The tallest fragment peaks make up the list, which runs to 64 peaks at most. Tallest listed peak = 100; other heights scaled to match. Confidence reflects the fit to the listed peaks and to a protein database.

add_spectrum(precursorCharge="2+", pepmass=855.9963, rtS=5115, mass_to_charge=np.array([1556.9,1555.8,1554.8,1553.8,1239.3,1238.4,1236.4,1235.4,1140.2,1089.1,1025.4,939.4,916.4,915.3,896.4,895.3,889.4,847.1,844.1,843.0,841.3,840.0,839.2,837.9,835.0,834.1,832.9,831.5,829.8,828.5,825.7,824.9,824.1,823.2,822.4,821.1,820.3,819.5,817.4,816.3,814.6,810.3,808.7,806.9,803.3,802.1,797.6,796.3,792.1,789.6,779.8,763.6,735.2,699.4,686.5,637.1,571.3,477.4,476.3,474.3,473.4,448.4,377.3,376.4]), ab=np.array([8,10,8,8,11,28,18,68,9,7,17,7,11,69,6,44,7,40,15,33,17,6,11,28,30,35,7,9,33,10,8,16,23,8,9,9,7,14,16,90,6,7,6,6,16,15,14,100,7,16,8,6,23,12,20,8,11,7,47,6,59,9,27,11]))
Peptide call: [+229.1629]-FVPQDVPPEPK[+229.1629]
Estimated probability: 99%
Other contenders: nothing close
Mods: a TMT 6/10/11-plex tag on the N-terminus and a TMT 6/10/11-plex tag on K11; Formula: C75[13C]8H129N15[15N]2O21; Monoisotopic mass: 1709.9758 Da; Taxon: Homo sapiens; Neutral mass: 1709.978 Da
Assignments:
  376.4 y1
  377.3 b1
  448.4 y6^2 or a2
  473.4 y2
  474.3 y2 13C
  476.3 b2
  477.4 b2 13C
  699.4 y4
  796.3 y5
  816.3 b5
  817.4 b5 13C
  847.1 p-H2O^2
  895.3 y6
  896.4 y6 13C
  915.3 b6
  916.4 b6 13C
  1235.4 y9
  1236.4 y9 13C
  1238.4 b9
  1239.3 b9 13C

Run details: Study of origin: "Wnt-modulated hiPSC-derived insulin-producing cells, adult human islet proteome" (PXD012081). The material is from Homo sapiens. Sample details: run type: fraction series; material: hiPSC-derived pancreatic endocrine cells and adult pancreatic islets (mixed in TMT pool); extract: basic pH reversed-phase peptide fraction. Proteins were digested with trypsin. Setup: Orbitrap Fusion, CID. Fragment masses are of low resolution, good to about 0.5 m/z.